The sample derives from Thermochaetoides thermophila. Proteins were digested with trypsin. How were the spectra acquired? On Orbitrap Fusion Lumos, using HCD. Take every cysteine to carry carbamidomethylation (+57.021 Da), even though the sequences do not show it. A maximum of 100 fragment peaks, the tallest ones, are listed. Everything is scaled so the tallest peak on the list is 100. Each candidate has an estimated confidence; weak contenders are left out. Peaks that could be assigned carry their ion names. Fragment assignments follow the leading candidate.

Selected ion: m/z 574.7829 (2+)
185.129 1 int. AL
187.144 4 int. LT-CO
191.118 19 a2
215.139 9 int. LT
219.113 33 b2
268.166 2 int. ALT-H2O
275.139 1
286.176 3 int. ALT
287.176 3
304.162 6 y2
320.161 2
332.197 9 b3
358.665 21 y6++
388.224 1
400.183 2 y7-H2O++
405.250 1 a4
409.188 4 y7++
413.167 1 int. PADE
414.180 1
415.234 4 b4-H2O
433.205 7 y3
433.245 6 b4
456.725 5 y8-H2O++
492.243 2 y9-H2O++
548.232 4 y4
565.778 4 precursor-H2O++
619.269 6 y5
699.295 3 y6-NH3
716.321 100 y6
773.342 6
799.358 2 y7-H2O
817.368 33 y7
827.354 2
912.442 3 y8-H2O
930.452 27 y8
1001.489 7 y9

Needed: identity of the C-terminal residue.
Arginine, written R.

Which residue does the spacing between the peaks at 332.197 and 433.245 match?
Observed 101.048, residue mass 101.048, matched to threonine (T).

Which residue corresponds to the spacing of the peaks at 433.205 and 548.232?
Delta = 115.027; match: aspartate (D) (residue mass 115.027).

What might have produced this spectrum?
FALTPADEER, secure, 99%